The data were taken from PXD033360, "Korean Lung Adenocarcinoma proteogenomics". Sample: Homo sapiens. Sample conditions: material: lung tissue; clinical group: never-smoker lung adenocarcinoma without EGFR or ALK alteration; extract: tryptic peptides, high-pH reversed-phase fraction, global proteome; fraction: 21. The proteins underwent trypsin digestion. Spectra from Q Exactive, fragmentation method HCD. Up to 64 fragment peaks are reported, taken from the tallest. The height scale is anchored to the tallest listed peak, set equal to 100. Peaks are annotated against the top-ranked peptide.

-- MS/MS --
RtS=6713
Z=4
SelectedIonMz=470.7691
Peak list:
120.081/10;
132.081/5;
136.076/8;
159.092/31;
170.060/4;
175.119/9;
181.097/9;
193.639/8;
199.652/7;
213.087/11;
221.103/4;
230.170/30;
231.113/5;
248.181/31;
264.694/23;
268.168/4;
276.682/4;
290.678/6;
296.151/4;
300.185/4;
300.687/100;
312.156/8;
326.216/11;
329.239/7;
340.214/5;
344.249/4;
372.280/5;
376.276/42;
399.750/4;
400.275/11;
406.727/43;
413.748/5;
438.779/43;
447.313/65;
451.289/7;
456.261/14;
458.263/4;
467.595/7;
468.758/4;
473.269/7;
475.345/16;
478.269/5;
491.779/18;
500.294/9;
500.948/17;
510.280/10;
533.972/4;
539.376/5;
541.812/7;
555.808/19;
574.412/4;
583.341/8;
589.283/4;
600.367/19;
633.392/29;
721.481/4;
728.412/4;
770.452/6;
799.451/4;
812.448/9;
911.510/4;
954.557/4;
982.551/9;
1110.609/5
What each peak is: y1 +K[TMT6plex] at 376.276 | y2 +A at 447.313 | y3 +W at 633.392 | y4 +H at 770.452 | b1(2+) +[TMT6plex]-R at 193.639 | b3 +VD at 600.367 | b3(2+) at 300.687 | b5 +PD at 812.448 | b5(2+) at 406.727 | b6 +V at 911.510 | b6(2+) at 456.261 | b7 +A at 982.551 | b7(2+) at 491.779 | b8 +Q at 1110.609 | b8(2+) at 555.808 | b3-17 at 583.341 | a7 at 954.557 | int(DP) at 213.087 | int(VDP) at 312.156 | immonium W at 159.092 | cleaved tag at 230.170
Top candidate: [TMT6plex]-RVDPDVAQHWAK[TMT6plex]
Confidence: 99%
Theoretical neutral mass: 1879.0470 Da; Share of listed intensity explained: 58%; Bonds covered: 9 of 11; From protein: NF-kappa-B inhibitor-interacting Ras-like protein 2 (NKIRAS2, Q9NYR9); Neutral mass: 1879.047 Da